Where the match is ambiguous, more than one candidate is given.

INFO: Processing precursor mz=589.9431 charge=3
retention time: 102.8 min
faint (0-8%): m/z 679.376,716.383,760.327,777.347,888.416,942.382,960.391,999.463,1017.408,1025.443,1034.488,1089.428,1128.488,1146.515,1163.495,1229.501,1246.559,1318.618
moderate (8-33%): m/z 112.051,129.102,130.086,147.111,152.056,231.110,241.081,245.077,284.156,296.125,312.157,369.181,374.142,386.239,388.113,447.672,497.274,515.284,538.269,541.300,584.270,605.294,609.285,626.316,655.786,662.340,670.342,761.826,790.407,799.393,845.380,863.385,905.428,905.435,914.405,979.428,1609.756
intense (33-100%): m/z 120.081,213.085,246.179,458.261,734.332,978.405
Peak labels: {"y1 +K": 147.111, "y2 +V": 246.179, "y4 +PD": 458.261, "y5 +M[+15.9949]": 605.294, "y6 +E": 734.332, "y7 +E": 863.385, "y8 +D": 978.405, "b2++ +KK": 129.102, "b3 +E": 386.239, "b4 +E": 515.284, "b5 +F": 662.340, "b6 +Q": 790.407, "b7 +D": 905.435, "b8 +E": 1034.488, "b10++ +EM[+15.9949]": 655.786, "b12++ +PD": 761.826, "y1-NH3": 130.086, "y5-CH4SO": 541.300, "y6-CH4SO": 670.342, "y7-H2O": 845.380, "y8-CH4SO": 914.405, "y8-H2O": 960.391, "y9-NH3": 1089.428, "b4-H2O": 497.274, "b7-NH3": 888.416, "b9-NH3": 1146.515, "b10-CH4SO": 1246.559, "precursor-NH3+++": 584.270, "int. PD": 213.085, "int. DE": 245.077, "int. PDV": 312.157, "Imm-F": 120.081}
Rank 1: KKEEFQDEEM[+15.9949]PDVK [secure, 99%]
Molecular formula: C75H118N18O29S
Precursor mass error: +2.4 ppm
Explained intensity: 71%
Bond coverage: 11 of 13
Measured neutral mass: 1766.807 Da
Order taken from the database: P11-D12

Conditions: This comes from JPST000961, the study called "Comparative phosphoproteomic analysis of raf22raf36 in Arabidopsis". The sample was sourced from Arabidopsis thaliana. The sample was digested using trypsin. Tandem mass spectra were obtained on TripleTOF 5600.